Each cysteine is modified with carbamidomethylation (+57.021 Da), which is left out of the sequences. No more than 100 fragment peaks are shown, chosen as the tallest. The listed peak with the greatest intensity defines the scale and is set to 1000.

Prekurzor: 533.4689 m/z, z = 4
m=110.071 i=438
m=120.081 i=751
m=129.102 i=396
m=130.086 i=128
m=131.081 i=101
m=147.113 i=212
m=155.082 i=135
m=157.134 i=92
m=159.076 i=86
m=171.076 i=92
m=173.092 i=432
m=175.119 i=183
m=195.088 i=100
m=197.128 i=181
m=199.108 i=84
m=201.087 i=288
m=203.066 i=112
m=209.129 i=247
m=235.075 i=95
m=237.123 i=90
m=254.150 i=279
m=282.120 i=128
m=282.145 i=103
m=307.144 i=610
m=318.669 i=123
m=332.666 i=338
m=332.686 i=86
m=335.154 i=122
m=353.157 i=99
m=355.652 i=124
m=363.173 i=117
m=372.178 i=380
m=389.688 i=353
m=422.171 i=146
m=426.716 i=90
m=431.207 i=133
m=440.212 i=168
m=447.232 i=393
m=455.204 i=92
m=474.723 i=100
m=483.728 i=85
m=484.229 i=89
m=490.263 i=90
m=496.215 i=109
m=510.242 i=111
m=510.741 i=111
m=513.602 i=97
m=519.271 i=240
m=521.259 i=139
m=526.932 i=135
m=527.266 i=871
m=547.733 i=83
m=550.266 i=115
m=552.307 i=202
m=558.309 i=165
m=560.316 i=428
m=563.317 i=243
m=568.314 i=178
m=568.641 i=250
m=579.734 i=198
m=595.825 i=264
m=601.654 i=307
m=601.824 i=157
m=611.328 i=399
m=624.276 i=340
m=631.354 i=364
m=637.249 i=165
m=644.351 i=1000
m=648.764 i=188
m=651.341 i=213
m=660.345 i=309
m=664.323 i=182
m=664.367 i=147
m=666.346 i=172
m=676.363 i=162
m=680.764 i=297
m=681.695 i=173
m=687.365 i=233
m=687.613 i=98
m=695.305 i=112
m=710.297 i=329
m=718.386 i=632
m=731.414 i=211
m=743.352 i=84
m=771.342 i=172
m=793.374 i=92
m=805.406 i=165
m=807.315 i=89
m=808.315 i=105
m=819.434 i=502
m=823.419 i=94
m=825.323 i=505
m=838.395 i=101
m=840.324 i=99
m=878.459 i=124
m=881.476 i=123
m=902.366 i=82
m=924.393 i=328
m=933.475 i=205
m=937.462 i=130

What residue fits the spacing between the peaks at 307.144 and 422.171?
Peak-to-peak difference 115.027; matches aspartate (D), residue mass 115.027.

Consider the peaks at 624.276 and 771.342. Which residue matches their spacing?
For a gap of 147.066, the match is phenylalanine (F), with residue mass 147.068.

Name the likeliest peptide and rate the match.
ASGHVDGFSDSM(+15.99)VDCKDCK - very strong

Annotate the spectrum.
110.071: imm(H)
120.081: imm(F)
129.102: y1-18
130.086: y1-17
131.081: a2
147.113: y1
159.076: b2
282.120: SGH internal
307.144: y2
353.157: b4
355.652: y5^2
422.171: y3
547.733: y9-64^2
550.266: y4
579.734: y9^2
624.276: b7
637.249: y10^2
648.764: y11-64^2
680.764: y11^2
710.297: y5
743.352: a8
771.342: b8
807.315: y6-18
808.315: y14-64^2
825.323: y6
840.324: y14^2
924.393: y7

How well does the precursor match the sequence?
Using the theoretical m/z of 533.4686, one obtains an error of +0.6 ppm.

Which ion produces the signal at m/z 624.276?
Peak m/z 624.276 -> b7: the first 7 residues (ASGHVDG), charge 1+.

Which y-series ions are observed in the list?
y1, y2, y3, y4, y5, y6, y7, y9, y10, y11 and y14.

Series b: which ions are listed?
b2, b4, b7 and b8.